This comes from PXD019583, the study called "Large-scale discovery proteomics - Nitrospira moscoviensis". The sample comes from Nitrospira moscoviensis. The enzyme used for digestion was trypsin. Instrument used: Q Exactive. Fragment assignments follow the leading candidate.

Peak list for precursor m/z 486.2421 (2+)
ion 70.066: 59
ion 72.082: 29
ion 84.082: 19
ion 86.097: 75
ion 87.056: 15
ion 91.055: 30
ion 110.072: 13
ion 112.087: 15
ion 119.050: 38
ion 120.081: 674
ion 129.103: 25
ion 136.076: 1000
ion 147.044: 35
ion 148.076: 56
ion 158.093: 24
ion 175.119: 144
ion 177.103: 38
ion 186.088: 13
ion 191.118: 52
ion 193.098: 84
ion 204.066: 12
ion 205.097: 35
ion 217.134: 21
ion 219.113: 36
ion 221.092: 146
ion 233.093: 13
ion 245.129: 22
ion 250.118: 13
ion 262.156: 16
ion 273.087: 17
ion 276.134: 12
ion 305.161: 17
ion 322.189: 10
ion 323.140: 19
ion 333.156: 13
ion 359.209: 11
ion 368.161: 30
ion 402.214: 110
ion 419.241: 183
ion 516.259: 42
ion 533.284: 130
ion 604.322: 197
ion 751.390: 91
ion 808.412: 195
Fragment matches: 136.076: Imm-Y, 120.081: Imm-F, 604.322: y5, 808.412: y7, 419.241: y3, 221.092: b2, 175.119: y1, 533.284: y4, 402.214: y3-NH3, 751.390: y6, 193.098: a2, 70.066: Imm-P, 191.118: FA-CO internal, 516.259: y4-NH3, 177.103: GF-CO internal, 219.113: FA internal, 205.097: GF internal, 368.161: b3, 158.093: y1-NH3, 245.129: PF internal, 217.134: PF-CO internal, 305.161: y2-NH3, 112.087: Imm-R-NH3, 87.056: Imm-N, 333.156: FAN internal, 186.088: AN internal, 276.134: GFA internal, 322.189: y2
Match: YGFANPFR (99%)
Chemical formula: C47H62N12O11 | Monoisotopic mass: 970.4661 Da | Error: +3.6 ppm | Explained intensity: 89% | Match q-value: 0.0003 | Species: Nitrospira moscoviensis | Order not fixed by the main ion series: none